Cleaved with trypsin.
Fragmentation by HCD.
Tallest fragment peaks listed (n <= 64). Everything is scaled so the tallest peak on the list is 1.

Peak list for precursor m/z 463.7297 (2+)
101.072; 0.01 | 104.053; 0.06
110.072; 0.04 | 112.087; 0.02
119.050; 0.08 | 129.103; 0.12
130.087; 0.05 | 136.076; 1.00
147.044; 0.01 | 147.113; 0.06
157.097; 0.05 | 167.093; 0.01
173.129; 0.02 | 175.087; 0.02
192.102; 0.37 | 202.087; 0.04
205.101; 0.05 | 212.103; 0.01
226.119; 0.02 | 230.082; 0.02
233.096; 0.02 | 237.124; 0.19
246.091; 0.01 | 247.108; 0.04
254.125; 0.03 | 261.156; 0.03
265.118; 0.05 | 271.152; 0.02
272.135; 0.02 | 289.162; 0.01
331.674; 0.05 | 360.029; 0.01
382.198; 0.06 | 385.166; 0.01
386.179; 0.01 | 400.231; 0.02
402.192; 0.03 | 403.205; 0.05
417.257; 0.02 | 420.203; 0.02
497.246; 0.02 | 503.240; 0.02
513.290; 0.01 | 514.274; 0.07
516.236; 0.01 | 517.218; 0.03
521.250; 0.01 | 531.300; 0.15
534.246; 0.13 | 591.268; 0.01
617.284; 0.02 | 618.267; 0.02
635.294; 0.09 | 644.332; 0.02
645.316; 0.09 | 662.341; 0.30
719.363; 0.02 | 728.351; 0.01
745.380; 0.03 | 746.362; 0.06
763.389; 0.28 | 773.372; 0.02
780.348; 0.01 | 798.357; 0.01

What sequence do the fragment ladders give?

The neutral mass calculated from the precursor m/z 463.7297 and charge 2+ is 925.445 Da.

y ladder from the C-terminus, baseline water + proton = 19.018:
y1 147.113: +128.095 = K
y2 261.156: +114.043 = N
y3 417.257: +156.101 = R
y4 531.300: +114.043 = N
y5 662.341: +131.041 = M
y6 763.389: +101.048 = T
From the final y ion to the full peptide (MH+): 163.06 = Y

With a proton (1.007) as the starting point, the b ladder from the N-terminus reads:
b2 265.118: +264.111 = a gap, perhaps T + Y
b? 780.348: +515.230 = unidentified residues
Delta (MH+ - H2O - last b): 128.09 = K

YTMNRNK is the matched peptide, and its calculated mass is 925.444 Da.

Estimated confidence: 99%
Ions assigned: 136.076: imm Y, 662.341: y5, 763.389: y6, 237.124: a2, 531.300: y4, 129.103: y1-18, 645.316: y5-17, 514.274: y4-17, 746.362: y6-17, 104.053: imm M, 147.113: y1, 382.198: y6^2, 130.087: y1-17, 265.118: b2, 331.674: y5^2, 205.101: int TM-28, 247.108: b2-18, 402.192: int MNR, 261.156: y2, 745.380: y6-18, 417.257: y3, 400.231: y3-17, 503.240: int TMNR, 271.152: int NR, 112.087: imm R-17, 233.096: int TM, 513.290: y4-18, 516.236: int MNRN, 246.091: int MN, 780.348: b6